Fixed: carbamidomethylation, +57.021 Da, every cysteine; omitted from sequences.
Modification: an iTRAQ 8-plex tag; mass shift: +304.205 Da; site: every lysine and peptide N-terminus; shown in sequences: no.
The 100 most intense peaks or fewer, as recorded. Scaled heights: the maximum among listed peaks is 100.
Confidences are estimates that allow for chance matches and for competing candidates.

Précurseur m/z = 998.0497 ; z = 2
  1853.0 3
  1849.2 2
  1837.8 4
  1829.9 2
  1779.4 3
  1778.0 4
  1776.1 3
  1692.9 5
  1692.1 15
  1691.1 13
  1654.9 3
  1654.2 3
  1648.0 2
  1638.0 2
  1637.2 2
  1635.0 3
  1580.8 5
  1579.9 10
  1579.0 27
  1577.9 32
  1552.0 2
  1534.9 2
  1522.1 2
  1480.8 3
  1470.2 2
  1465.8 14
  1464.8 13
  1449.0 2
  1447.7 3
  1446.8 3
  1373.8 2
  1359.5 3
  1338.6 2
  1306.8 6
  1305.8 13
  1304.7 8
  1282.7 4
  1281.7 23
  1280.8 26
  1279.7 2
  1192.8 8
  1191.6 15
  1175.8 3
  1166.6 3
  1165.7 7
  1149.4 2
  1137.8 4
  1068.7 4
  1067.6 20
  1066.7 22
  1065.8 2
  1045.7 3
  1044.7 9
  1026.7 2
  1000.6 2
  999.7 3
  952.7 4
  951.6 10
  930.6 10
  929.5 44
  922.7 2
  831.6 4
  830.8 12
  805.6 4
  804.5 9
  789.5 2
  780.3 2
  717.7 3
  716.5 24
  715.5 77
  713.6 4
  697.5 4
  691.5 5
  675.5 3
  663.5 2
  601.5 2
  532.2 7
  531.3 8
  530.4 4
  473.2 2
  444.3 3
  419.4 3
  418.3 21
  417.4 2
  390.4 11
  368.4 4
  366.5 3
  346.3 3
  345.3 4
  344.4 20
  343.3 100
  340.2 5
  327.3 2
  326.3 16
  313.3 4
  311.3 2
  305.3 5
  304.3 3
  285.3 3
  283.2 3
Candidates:
1. ILCLFDVDGTLTPAR (0.99)
Modifications: only the fixed ones
Chemical formula: C82[13C]7H147N22[15N]O26S
Precursor error: +1.8 ppm
Explained intensity: 68%
Backbone bonds with an ion: 10 of 14
Source protein: Phosphomannomutase (Pmm1, A6HT35)
Precursor neutral mass: 1994.085 Da
Ion assignments:
  326.3 y3-NH3
  343.3 y3
  390.4 a1
  418.3 b1
  419.4 b1 13C
  444.3 y4
  531.3 b2
  663.5 a3
  691.5 b3
  697.5 y7-H2O
  715.5 y7
  716.5 y7 13C
  789.5 y14++
  804.5 b4
  805.6 b4 13C
  929.5 y9
  930.6 y9 13C
  951.6 b5
  952.7 b5 13C
  1044.7 y10
  1045.7 y10 13C
  1066.7 b6
  1137.8 a7
  1165.7 b7
  1166.6 b7 13C
  1191.6 y11
  1192.8 y11 13C
  1280.8 b8
  1281.7 b8 13C
  1304.7 y12
  1446.8 y13-H2O
  1464.8 y13
  1465.8 y13 13C
  1552.0 b11
  1577.9 y14
  1579.0 y14 13C
  1635.0 b12-H2O

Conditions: The sample was taken from Rattus rattus. For digestion, trypsin was used. MS instrument: LTQ Orbitrap Velos | fragmentation: CID. Fragments were measured at unit resolution, so match them within 0.5 m/z.